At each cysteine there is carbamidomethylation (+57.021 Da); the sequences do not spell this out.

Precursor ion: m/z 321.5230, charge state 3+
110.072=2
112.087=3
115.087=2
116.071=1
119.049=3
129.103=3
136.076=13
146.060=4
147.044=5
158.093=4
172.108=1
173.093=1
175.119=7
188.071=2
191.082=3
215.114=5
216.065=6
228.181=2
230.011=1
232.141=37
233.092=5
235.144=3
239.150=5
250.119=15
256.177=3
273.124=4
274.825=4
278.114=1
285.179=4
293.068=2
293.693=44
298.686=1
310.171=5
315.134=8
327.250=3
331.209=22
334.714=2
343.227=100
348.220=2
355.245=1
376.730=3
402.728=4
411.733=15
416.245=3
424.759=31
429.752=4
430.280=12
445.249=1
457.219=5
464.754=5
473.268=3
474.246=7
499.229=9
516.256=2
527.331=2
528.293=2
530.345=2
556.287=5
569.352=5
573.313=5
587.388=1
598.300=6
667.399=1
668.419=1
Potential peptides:
1. NYVRVVGR - 0.99
Molecular formula: C42H71N15O11
Matched intensity: 67%
Source protein: Protein canopy homolog 2 (CNPY2, Q9Y2B0)
Protein's organism: Homo sapiens
Assigned peaks:
- 175.119: y1
- 232.141: y2
- 331.209: y3
- 430.280: y4
- 293.693: y5²⁺
- 343.227: y6²⁺
- 424.759: y7²⁺
- 278.114: b2
- 158.093: y1-NH3
- 215.114: y2-NH3
- 569.352: y5-NH3
- 285.179: y5-NH3²⁺
- 668.419: y6-NH3
- 334.714: y6-NH3²⁺
- 416.245: y7-NH3²⁺
- 516.256: b4-NH3
- 250.119: a2
- 228.181: int. VR-CO
- 256.177: int. VR
- 355.245: int. VRV
- 112.087: immonium R-NH3
- 136.076: immonium Y

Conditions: Derived from Homo sapiens. For digestion, trypsin was used. Fragmentation type: HCD.